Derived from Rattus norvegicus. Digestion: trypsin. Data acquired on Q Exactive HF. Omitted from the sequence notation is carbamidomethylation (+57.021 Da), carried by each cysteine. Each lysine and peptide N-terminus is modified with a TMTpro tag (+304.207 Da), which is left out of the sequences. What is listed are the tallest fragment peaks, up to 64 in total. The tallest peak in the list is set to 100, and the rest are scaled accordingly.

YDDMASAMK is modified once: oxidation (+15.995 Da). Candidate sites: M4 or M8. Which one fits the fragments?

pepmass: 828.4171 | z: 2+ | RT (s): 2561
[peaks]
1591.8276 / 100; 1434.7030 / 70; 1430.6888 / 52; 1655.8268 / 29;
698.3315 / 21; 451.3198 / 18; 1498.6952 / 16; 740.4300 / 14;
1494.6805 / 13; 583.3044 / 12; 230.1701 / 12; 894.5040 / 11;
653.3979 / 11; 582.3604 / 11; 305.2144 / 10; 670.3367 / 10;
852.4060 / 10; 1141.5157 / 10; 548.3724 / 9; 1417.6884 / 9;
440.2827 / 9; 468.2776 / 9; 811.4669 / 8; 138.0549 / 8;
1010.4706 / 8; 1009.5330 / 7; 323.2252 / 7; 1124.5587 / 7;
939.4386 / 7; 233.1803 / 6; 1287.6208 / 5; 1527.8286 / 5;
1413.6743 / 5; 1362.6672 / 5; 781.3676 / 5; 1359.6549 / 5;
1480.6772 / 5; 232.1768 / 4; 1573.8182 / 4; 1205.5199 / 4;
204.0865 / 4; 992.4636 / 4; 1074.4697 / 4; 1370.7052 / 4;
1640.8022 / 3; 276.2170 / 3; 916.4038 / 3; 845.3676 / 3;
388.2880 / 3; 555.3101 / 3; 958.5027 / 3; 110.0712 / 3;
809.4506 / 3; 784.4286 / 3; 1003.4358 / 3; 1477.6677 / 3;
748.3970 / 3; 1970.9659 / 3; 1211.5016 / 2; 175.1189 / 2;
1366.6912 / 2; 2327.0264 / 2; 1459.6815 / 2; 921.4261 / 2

On the basis of y2+ at 582.3604, y3+ at 653.3979 and y4+ at 740.4300, the site that fits is M4, not M8. The site turns out to be M4: YDDM(ox)ASAMK.

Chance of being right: 99%
Identified fragments: 305.2144 [tag ion]; 440.2827 [a1+]; 451.3198 [y1+]; 468.2776 [b1+]; 555.3101 [a2+]; 582.3604 [y2+]; 583.3044 [b2+]; 653.3979 [y3+]; 670.3367 [a3+]; 698.3315 [b3+]; 740.4300 [y4+]; 781.3676 [b4-CH4SO+]; 811.4669 [y5+]; 845.3676 [b4+]; 852.4060 [b5-CH4SO+]; 894.5040 [y6-CH4SO+]; 916.4038 [b5+]; 939.4386 [b6-CH4SO+]; 958.5027 [y6+]; 1003.4358 [b6+]; 1009.5330 [y7-CH4SO+]; 1010.4706 [b7-CH4SO+]; 1074.4697 [b7+]; 1124.5587 [y8-CH4SO+]; 1141.5157 [b8-CH4SO+]; 1205.5199 [b8+]; 1655.8268 [parent+]